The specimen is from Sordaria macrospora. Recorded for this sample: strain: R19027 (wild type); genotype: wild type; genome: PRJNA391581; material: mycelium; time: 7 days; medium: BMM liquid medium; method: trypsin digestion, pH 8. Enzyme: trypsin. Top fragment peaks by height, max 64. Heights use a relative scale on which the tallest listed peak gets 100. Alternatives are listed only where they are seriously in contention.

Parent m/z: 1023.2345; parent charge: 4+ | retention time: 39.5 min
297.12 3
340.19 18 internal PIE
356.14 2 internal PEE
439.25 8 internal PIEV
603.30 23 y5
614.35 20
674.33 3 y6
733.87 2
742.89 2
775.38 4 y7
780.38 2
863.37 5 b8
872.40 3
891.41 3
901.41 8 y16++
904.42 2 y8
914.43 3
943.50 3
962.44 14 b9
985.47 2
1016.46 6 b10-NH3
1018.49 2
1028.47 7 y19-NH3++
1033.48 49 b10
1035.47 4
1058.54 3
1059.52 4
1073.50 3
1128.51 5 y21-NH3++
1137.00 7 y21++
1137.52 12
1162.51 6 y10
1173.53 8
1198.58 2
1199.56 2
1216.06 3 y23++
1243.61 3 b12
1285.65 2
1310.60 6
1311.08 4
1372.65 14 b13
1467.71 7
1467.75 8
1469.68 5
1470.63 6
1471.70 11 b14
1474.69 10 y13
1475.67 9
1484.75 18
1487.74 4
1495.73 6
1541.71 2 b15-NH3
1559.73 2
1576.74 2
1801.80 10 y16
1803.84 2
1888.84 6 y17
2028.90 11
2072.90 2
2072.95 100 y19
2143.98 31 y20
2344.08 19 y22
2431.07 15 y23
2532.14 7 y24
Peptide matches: {"TKDSTESNVAPIEVSTSAEAPSSPETPSKEEETAPEETK": "99%"}
Modifications: none
Elemental formula: C169H273N43O74
Calculated mass: 4088.8921 Da
Mass error: +4.1 ppm
Matched intensity: 69%
Bonds covered: 20 of 38
Protein match: AMP-activated protein kinase glycogen-binding domain-containing protein (SMACR_07073, A0A8S8ZLW7)
Position in protein: 242-280
Precursor neutral mass: 4088.909 Da